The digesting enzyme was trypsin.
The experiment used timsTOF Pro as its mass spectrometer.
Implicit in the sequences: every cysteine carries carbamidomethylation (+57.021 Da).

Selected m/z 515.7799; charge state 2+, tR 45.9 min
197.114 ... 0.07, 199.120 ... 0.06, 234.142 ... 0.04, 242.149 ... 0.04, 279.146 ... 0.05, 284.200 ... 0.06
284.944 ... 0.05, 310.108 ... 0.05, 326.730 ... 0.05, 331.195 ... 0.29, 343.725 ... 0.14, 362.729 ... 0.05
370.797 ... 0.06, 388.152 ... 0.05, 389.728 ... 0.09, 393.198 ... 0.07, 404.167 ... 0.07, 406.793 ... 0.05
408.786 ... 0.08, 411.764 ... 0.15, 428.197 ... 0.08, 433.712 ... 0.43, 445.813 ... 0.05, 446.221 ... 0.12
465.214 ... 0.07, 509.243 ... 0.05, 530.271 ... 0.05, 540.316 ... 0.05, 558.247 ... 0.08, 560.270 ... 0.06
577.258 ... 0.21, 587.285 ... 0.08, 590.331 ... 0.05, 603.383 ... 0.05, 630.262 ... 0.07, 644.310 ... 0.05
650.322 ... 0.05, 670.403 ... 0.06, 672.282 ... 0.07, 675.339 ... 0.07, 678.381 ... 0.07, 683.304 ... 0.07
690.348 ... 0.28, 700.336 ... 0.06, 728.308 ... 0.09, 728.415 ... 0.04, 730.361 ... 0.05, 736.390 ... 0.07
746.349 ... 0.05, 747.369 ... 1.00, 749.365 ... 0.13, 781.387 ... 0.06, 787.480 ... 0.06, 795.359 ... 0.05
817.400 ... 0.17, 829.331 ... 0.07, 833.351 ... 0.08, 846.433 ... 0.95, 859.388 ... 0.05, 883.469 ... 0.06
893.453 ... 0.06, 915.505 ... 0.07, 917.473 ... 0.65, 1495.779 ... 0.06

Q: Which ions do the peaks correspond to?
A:
234.142,y2
284.200,b3
331.195,y3
446.221,y4
577.258,y5
690.348,y6
747.369,y7
846.433,y8
917.473,y9

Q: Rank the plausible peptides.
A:
1) LAVGLMDPSK | 0.99

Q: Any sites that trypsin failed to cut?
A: Missed sites: 0.

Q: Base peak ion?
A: The ion at m/z 747.369 is y7, corresponding to the last 7 residues (GLMDPSK), charge 1+.

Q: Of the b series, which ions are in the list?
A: b3.